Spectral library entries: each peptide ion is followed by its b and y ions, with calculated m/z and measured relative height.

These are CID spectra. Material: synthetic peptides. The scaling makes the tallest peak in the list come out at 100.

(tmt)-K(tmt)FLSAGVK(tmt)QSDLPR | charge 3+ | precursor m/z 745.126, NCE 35
272.172	1	y(2)+
385.256	16	y(3)+
424.294	1	b(3)++
467.810	2	b(4)++
500.283	1	y(4)+
503.328	1	b(5)++
531.839	2	b(6)++
536.819	1	y(7)++
581.373	2	b(7)++
586.353	2	y(8)++
587.315	5	y(5)+
614.864	2	y(9)++
650.383	1	y(10)++
693.899	4	y(11)++
715.373	4	y(6)+
734.497	2	b(2)+
760.002	3	b(8)++
823.975	7	y(13)++
847.581	3	b(3)+
867.548	1	b(10)++
925.061	100	b(11)++
934.613	1	b(4)+
981.603	4	b(12)++
1005.650	1	b(5)+
1030.130	7	b(13)++
1072.631	1	y(7)+
1161.740	1	b(7)+

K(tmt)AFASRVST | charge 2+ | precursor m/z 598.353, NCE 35
207.098	2	y(2)+
231.637	1	y(4)++
429.302	6	b(2)+
445.774	58	b(6)++
462.267	2	y(4)+
495.308	61	b(7)++
538.824	100	b(8)++
549.299	3	y(5)+
576.371	14	b(3)+
647.408	3	b(4)+
734.440	2	b(5)+
767.405	1	y(7)+
890.541	3	b(6)+
989.609	5	b(7)+

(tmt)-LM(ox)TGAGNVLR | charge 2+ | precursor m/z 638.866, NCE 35
288.203	10	y(2)+
315.190	45	y(6)++
343.254	85	b(1)+
387.271	7	y(3)+
467.742	5	y(9)++
490.290	28	b(2)+
501.314	5	y(4)+
558.336	22	y(5)+
591.337	21	b(3)+
648.359	10	b(4)+
686.394	65	y(7)+
719.396	20	b(5)+
776.417	16	b(6)+
787.442	53	y(8)+
890.460	34	b(7)+
934.477	74	y(9)+
989.529	65	b(8)+
1102.613	100	b(9)+

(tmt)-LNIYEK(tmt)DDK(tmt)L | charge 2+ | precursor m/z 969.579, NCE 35
343.254	8	b(1)+
457.297	15	b(2)+
489.360	82	y(2)+
538.839	8	y(5)++
570.381	12	b(3)+
603.361	3	y(6)++
604.387	39	y(3)+
610.376	2	b(6)++
667.890	24	b(7)++
684.892	4	y(7)++
719.414	8	y(4)+
725.403	65	b(8)++
733.445	11	b(4)+
741.434	5	y(8)++
798.456	14	y(9)++
862.487	22	b(5)+
904.032	57	b(9)++
1076.672	22	y(5)+
1205.714	9	y(6)+
1219.745	7	b(6)+
1334.772	68	b(7)+
1368.777	21	y(7)+
1449.799	100	b(8)+
1481.862	7	y(8)+
1595.905	12	y(9)+

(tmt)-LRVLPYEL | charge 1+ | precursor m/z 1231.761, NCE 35
499.355	9	b(2)+
521.261	2	y(4)+
598.424	6	b(3)+
711.508	15	b(4)+
808.561	1	b(5)+
889.514	6	y(7)+
971.624	12	b(6)+
1100.667	100	b(7)+

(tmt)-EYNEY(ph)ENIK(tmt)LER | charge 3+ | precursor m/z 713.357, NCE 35
304.162	3	y(2)+
359.213	9	b(1)+
387.755	7	y(4)++
417.246	8	y(3)+
444.297	8	y(5)++
501.319	33	y(6)++
522.276	7	b(2)+
565.840	4	y(7)++
636.319	10	b(3)+
687.355	73	y(8)++
751.876	2	y(9)++
765.362	19	b(4)+
774.503	5	y(4)+
808.898	6	y(10)++
861.413	38	b(9)++
887.588	1	y(5)+
890.429	23	y(11)++
917.955	17	b(10)++
982.476	100	b(11)++
1001.630	2	y(6)+
1008.391	5	b(5)+
1137.434	10	b(6)+
1251.477	5	b(7)+
1364.561	4	b(8)+

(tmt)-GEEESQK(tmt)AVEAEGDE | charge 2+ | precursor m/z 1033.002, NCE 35
416.234	5	b(2)+
520.189	1	y(5)+
545.277	6	b(3)+
623.838	5	b(7)++
649.231	1	y(6)+
659.356	23	b(8)++
674.319	9	b(4)+
696.346	1	y(11)++
761.352	4	b(5)+
808.930	6	b(11)++
889.410	4	b(6)+
901.962	2	b(13)++
959.476	100	b(14)++
1176.595	3	y(9)+
1246.668	3	b(7)+
1317.705	3	b(8)+
1391.685	5	y(11)+
1416.773	3	b(9)+
1520.728	2	y(12)+

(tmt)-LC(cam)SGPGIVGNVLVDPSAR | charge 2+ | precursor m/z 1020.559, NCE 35
343.254	3	b(1)+
430.241	100	y(4)+
503.285	5	b(2)+
545.268	3	y(5)+
563.814	1	y(11)++
590.317	6	b(3)+
644.336	2	y(6)+
647.338	8	b(4)+
757.420	4	y(7)+
801.413	7	b(6)+
856.489	3	y(8)+
914.497	23	b(7)+
970.532	2	y(9)+
1027.553	4	y(10)+
1070.587	2	b(9)+
1126.621	11	y(11)+
1184.630	6	b(10)+
1239.706	2	y(12)+
1283.698	10	b(11)+
1393.780	8	y(14)+
1396.782	7	b(12)+
1450.801	5	y(15)+
1495.850	11	b(13)+
1537.833	4	y(16)+
1610.877	95	b(14)+
1697.864	5	y(17)+

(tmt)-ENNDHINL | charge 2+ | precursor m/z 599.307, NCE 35
246.145	2	y(2)+
359.229	3	y(3)+
420.196	100	b(5)++
476.738	53	b(6)++
496.288	4	y(4)+
533.759	49	b(7)++
587.299	2	b(3)+
702.326	20	b(4)+
839.385	25	b(5)+
952.469	8	b(6)+

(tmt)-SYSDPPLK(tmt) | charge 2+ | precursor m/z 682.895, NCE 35
317.202	20	b(1)+
376.276	50	y(1)+
480.266	24	b(2)+
489.360	32	y(2)+
567.298	44	b(3)+
586.413	100	y(3)+
779.377	2	b(5)+
798.492	3	y(5)+
885.524	3	y(6)+
989.514	3	b(7)+
1048.588	3	y(7)+

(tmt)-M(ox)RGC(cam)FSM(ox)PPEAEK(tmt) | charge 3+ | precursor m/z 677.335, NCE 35
376.276	10	y(1)+
377.206	1	b(1)+
401.729	10	y(5)++
449.217	4	b(5)++
450.255	100	y(6)++
492.733	4	b(6)++
505.318	7	y(2)+
523.773	3	y(7)++
566.251	16	b(7)++
567.289	17	y(8)++
576.355	17	y(3)+
590.328	2	b(3)+
614.777	5	b(8)++
663.304	5	b(9)++
705.398	4	y(4)+
727.825	14	b(10)++
749.349	1	y(11)++
763.344	2	b(11)++
802.451	16	y(5)+
827.400	1	y(12)++
827.865	4	b(12)++
897.427	4	b(5)+
899.504	26	y(6)+
984.459	2	b(6)+
1046.539	1	y(7)+
1131.495	13	b(7)+
1133.571	3	y(8)+